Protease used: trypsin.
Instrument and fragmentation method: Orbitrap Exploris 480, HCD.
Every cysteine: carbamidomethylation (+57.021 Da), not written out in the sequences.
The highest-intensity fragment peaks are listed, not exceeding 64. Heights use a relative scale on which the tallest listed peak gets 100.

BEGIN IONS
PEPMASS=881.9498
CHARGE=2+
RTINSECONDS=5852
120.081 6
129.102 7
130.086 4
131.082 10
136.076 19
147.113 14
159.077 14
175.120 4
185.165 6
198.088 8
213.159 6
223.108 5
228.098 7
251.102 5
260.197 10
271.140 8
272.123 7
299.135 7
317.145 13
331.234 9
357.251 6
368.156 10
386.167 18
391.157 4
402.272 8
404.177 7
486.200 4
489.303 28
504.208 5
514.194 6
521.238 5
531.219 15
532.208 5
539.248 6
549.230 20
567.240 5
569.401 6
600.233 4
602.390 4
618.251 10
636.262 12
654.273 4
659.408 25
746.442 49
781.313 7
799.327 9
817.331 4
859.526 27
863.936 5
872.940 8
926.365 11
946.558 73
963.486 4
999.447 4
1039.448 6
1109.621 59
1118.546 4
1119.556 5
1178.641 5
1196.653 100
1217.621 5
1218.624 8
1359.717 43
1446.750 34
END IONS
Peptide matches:
#1 GTGTSYSYSLSGISAALK (0.99)
Mods: none | Chemical formula: C77H123N19O28 | Calculated mass: 1761.8785 Da | Mass error: +3.7 ppm | Explained intensity: 79% | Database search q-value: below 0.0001 | Order not fixed by the main ion series: G1-T2, G3-T4
Annotation: {"y1-H2O": 129.10, "y1-NH3": 130.09, "a2": 131.08, "imm. Y": 136.08, "y1": 147.11, "b2": 159.08, "b3-H2O": 198.09, "internal SY-CO": 223.11, "internal SY": 251.10, "y2": 260.20, "b4-H2O": 299.14, "b4": 317.15, "y3": 331.23, "b5-H2O": 386.17, "y4": 402.27, "b5": 404.18, "y5": 489.30, "a6": 539.25, "b6-H2O": 549.23, "b6": 567.24, "y6": 602.39, "b7-H2O": 636.26, "b7": 654.27, "y7": 659.41, "y8": 746.44, "b8-H2O": 799.33, "b8": 817.33, "y9": 859.53, "prec-H2O²⁺": 872.94, "y10": 946.56, "b10-H2O": 999.45, "y11": 1109.62, "y12-H2O": 1178.64, "y12": 1196.65, "y13": 1359.72, "y14": 1446.75}